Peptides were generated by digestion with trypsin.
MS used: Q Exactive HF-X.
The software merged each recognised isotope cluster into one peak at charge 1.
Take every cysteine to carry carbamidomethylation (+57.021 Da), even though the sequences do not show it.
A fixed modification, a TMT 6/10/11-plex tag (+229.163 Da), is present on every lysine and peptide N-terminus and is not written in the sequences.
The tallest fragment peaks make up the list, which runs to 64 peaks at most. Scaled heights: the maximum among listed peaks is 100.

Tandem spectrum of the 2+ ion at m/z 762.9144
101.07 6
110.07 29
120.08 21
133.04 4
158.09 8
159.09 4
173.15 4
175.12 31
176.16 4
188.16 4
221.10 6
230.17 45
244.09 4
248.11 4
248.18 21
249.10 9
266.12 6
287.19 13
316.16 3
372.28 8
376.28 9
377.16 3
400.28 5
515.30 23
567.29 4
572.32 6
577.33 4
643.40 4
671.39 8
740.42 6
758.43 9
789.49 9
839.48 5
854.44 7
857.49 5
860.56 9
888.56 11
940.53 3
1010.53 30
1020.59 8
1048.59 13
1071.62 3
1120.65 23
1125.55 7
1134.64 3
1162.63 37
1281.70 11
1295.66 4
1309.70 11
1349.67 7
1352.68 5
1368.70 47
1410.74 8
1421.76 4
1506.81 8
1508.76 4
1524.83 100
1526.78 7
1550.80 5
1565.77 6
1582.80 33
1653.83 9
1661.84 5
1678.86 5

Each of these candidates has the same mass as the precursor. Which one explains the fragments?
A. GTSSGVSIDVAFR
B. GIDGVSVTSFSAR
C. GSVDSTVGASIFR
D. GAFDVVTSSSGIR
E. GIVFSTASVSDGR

B; GIDGVSVTSFSAR.

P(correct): 99%
Annotation: 120.08 [immonium F], 158.09 [y1-NH3], 175.12 [y1], 230.17 [whole tag], 287.19 [b1], 316.16 [y3-NH3], 372.28 [a2], 400.28 [b2], 515.30 [b3], 567.29 [y5], 572.32 [b4], 643.40 [a5], 671.39 [b5], 740.42 [b6-H2O], 758.43 [b6], 839.48 [b7-H2O], 854.44 [y8], 857.49 [b7], 940.53 [b8-H2O], 1010.53 [y10], 1125.55 [y11], 1524.83 [parent]